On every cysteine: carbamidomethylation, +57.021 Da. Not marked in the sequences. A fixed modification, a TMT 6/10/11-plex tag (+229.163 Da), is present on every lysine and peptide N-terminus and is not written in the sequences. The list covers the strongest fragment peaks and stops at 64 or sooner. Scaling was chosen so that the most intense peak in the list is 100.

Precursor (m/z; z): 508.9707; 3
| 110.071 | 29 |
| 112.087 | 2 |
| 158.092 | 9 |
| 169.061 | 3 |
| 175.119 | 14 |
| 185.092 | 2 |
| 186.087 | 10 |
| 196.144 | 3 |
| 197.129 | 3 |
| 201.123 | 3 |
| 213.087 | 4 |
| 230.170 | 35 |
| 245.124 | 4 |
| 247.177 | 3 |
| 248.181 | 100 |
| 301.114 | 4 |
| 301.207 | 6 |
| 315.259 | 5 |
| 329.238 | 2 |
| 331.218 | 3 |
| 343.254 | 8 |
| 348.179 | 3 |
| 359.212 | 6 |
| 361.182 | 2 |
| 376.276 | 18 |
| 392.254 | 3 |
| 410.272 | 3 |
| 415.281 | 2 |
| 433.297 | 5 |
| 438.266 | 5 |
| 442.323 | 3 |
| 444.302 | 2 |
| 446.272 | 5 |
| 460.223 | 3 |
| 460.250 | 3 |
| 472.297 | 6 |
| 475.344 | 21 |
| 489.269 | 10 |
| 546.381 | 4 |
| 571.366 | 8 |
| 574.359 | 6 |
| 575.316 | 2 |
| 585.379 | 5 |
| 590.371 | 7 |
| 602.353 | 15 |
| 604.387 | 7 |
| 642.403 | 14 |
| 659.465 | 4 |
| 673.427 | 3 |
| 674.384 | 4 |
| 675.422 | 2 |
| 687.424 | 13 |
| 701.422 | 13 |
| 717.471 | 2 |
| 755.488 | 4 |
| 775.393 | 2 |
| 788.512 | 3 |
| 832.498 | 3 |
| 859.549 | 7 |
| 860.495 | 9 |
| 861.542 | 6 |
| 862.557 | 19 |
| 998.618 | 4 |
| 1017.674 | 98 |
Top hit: VCLVHPDVK
Assignment confidence: 99%
Mods: only the fixed ones
Molecular formula: C63[13C]8H119N15[15N]2O17S
Monoisotopic mass: 1523.8900 Da
Error: +0.2 ppm
Bond coverage: 8 of 8
Source protein: Putative GTP-binding protein 6 (GTPBP6, O43824)
Protein positions: 98-106
Protein's organism: Homo sapiens
Observed mass: 1523.890 Da
Interpreted peaks: 110.07 = imm H, 230.17 = tag ion, 329.24 = b1, 376.28 = y1, 475.34 = y2, 489.27 = b2, 574.36 = a3, 575.32 = b8++, 590.37 = y3, 602.35 = b3, 673.43 = a4, 687.42 = y4, 701.42 = b4

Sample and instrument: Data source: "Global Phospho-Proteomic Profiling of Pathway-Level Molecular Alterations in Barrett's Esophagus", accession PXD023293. The sample was prepared from Homo sapiens. Recorded for this sample: material: esophageal biopsy; multiplexed: Barrett's esophagus, paired adjacent normal and non-Barrett's control biopsies. The peptides come from proteins digested with trypsin. Spectrometer: Q Exactive HF-X. Fragment m/z values are singly charged equivalents where a charge could be assigned, and as recorded otherwise.